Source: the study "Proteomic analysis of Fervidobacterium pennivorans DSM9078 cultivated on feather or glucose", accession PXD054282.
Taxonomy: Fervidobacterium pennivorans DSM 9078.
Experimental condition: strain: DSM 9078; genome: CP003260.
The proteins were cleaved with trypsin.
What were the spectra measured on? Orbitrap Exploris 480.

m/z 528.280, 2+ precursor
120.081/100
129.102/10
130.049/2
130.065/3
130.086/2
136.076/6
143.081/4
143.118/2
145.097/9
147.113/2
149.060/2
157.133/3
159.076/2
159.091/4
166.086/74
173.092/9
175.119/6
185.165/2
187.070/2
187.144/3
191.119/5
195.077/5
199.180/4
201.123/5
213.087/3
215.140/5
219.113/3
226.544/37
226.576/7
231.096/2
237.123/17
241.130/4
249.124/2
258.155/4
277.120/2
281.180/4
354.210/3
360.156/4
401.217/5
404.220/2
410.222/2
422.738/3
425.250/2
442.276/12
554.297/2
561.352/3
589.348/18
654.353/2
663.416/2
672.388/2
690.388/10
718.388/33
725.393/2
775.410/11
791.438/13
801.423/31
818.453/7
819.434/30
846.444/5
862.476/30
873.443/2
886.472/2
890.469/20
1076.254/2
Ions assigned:
ion	m/z
immonium F	120.081
y1	166.086
b6	718.388
b7-H2O	801.423
b7	819.434
a8	862.476
b8	890.469
b5	589.348
y2	237.123
a7	791.438
b4	442.276
a6	690.388
int(TA-CO)	145.097
int(TA)	173.092
b7-H2O^2	401.217
b2-NH3	241.130
b2	258.155
b3-NH3	354.210
y2-H2O	219.113
a5	561.352
int(ET-H2O)	213.087
int(FE-CO)	249.124
int(FE)	277.120
b7^2	410.222
b4-NH3	425.250
b8-NH3	873.443
int(ET)	231.096
Best hit: TRLAFETAF (confident)
Mods: none
Formula: C49H74N12O14
Calculated monoisotopic mass: 1054.5447 Da
Explained intensity: 72%
Source protein: Ornithine carbamoyltransferase (argF, H9UC34)
Protein's organism: Fervidobacterium pennivorans
Neutral mass: 1054.545 Da
Cleavage: one end was not made by the enzyme